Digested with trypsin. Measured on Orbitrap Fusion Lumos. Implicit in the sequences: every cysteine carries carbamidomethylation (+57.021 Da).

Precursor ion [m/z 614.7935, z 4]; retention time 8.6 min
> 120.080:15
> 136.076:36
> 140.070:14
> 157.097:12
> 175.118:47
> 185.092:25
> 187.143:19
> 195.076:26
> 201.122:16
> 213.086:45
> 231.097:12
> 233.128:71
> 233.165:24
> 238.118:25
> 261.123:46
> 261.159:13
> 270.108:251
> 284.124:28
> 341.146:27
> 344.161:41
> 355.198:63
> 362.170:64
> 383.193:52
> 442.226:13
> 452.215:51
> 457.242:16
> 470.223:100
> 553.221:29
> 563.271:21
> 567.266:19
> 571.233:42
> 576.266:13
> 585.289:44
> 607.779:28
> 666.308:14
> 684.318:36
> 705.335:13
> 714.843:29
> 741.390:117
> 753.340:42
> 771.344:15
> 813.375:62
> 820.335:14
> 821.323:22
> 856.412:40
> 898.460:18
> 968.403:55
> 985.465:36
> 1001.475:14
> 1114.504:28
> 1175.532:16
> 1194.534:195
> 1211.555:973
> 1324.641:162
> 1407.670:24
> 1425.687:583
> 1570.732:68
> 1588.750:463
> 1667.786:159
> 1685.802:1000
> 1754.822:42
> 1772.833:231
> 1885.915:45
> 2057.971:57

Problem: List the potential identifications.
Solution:
* ETAPGDISPYTIPEEDRHCIR (99%)

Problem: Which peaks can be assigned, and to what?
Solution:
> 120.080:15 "n/a"
> 136.076:36 "Y immonium"
> 140.070:14 "n/a"
> 157.097:12 "internal SP-CO"
> 175.118:47 "y1"
> 185.092:25 "internal SP"
> 187.143:19 "n/a"
> 195.076:26 "n/a"
> 201.122:16 "internal IS"
> 213.086:45 "b2-H2O"
> 231.097:12 "b2"
> 233.128:71 "internal PY-CO"
> 233.165:24 "n/a"
> 238.118:25 "n/a"
> 261.123:46 "internal PY"
> 261.159:13 "n/a"
> 270.108:251 "internal PGD"
> 284.124:28 "b3-H2O"
> 341.146:27 "internal APGD"
> 344.161:41 "internal PYT-H2O"
> 355.198:63 "n/a"
> 362.170:64 "internal PYT"
> 383.193:52 "internal PGDI"
> 442.226:13 "n/a"
> 452.215:51 "n/a"
> 457.242:16 "n/a"
> 470.223:100 "internal PGDIS"
> 553.221:29 "b6-H2O"
> 563.271:21 "n/a"
> 567.266:19 "n/a"
> 571.233:42 "b6"
> 576.266:13 "n/a"
> 585.289:44 "y4"
> 607.779:28 "n/a"
> 666.308:14 "b7-H2O"
> 684.318:36 "b7"
> 705.335:13 "n/a"
> 714.843:29 "n/a"
> 741.390:117 "y5"
> 753.340:42 "b8-H2O"
> 771.344:15 "b8"
> 813.375:62 "n/a"
> 820.335:14 "n/a"
> 821.323:22 "n/a"
> 856.412:40 "y6"
> 898.460:18 "n/a"
> 968.403:55 "n/a"
> 985.465:36 "y7"
> 1001.475:14 "n/a"
> 1114.504:28 "y8"
> 1175.532:16 "n/a"
> 1194.534:195 "y9-NH3"
> 1211.555:973 "y9"
> 1324.641:162 "y10"
> 1407.670:24 "y11-H2O"
> 1425.687:583 "y11"
> 1570.732:68 "y12-H2O"
> 1588.750:463 "y12"
> 1667.786:159 "y13-H2O"
> 1685.802:1000 "y13"
> 1754.822:42 "y14-H2O"
> 1772.833:231 "y14"
> 1885.915:45 "y15"
> 2057.971:57 "y17"